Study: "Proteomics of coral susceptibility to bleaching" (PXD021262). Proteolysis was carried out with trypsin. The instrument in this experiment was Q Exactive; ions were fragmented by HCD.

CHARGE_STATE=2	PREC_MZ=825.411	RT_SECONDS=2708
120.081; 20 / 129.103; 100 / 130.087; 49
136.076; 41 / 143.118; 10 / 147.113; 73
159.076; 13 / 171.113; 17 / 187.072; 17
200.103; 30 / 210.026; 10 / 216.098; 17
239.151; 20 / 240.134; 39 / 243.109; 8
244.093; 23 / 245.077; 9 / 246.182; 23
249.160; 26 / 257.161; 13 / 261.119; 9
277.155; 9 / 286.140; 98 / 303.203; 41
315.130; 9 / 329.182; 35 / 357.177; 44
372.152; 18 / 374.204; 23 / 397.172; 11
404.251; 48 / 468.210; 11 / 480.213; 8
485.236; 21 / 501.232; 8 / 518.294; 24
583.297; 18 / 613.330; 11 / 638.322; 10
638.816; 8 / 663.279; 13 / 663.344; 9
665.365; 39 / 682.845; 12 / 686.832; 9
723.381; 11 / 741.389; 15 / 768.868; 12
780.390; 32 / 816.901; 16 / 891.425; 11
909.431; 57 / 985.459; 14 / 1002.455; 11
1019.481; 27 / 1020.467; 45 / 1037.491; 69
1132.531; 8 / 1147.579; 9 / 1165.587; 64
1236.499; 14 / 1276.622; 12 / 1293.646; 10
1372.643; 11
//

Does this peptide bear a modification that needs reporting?
No modification to report.

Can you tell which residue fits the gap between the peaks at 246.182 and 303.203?
Gap: 57.021 | Match: glycine (G) | Residue mass: 57.021

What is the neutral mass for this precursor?
It is 1648.807 Da, since (m/z − 1.00728) × 2 gives that value.

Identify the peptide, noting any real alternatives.
LGDAQKQEEFNSGVK
Reliability: 0.99

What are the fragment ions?
y1 147.113; y2 246.182; y3 303.203; y7 780.390; y8 909.431; y9 1037.491; y10 1165.587; y10++ 583.297; y11 1293.646; y12++ 682.845; y14++ 768.868; b2 171.113; b3 286.140; b4 357.177; b5 485.236; b6 613.330; b7 741.389; y1-H2O 129.103; y1-NH3 130.087; y8-H2O 891.425; y9-H2O 1019.481; y9-NH3 1020.467; y10-H2O 1147.579; y11-NH3 1276.622; y11-H2O++ 638.322; y11-NH3++ 638.816; b5-NH3 468.210; b7-H2O 723.381; a2 143.118; a4 329.182; precursor-NH3++ 816.901; internal DA-CO 159.076; internal DA 187.072; internal AQ 200.103; internal GDA 244.093; internal QK 257.161; internal DAQ 315.130; internal GDAQ 372.152; immonium F 120.081

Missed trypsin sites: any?
Yes: after K6 (1 in all).

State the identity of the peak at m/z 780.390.
At m/z 780.390 the ion is y7, which denotes the last 7 residues (EFNSGVK), charge 1+.

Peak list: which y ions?
y1, y2, y3, y7, y8, y9, y10, y11, y12 and y14.

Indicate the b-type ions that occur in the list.
b2, b3, b4, b5, b6 and b7.